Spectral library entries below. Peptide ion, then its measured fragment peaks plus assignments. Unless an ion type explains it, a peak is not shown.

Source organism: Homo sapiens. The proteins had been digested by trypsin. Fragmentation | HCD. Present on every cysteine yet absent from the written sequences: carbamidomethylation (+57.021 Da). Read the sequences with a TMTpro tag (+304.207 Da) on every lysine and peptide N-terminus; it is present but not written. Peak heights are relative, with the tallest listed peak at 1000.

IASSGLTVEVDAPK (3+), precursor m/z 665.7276
173.128 135 TV-CO internal
183.112 73 TV-H2O internal
201.123 180 TV internal
211.107 50 VE-H2O internal
215.102 50 VD internal
229.118 124 VE internal
274.691 163 y2++
305.216 81 intact tag
312.155 55 TVE-H2O internal
330.165 57 TVE internal
417.258 45 y5++
418.301 147 b1
451.322 277 y1
489.338 140 b2
548.375 1000 y2
576.371 95 b3
619.412 206 y3
645.393 41 b4-H2O
663.407 136 b4
702.413 71 b5-H2O
720.423 625 b5
734.438 213 y4
805.514 84 a6
833.507 434 b6
916.544 442 b7-H2O
934.555 263 b7
962.547 42 y6
1015.613 43 b8-H2O
1162.663 72 b9
Confidence in the match: 99%

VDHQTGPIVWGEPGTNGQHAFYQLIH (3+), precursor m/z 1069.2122
110.071 618 immonium H
120.081 61 immonium F
136.075 105 immonium Y
155.081 56 GP internal
156.076 1000 y1
269.161 117 y2
305.216 113 intact tag
328.688 51 b3++
392.718 227 b4++
404.283 155 b1
434.236 85 b5-H2O++
443.240 187 b5++
462.746 199 b6-H2O++
471.752 381 b6++
519.310 272 b2
520.275 261 b7++
576.819 409 b8++
626.354 200 b9++
628.375 69 a3
656.368 328 b3
784.428 217 b4
885.475 77 b5
886.480 84 b5 13C
942.505 157 b6
1028.534 52 y8
1124.638 54 a8
1152.640 71 b8
1251.704 78 b9
1252.705 87 b9 13C
1428.715 71 y12
1582.777 93 y14
Confidence in the match: 99%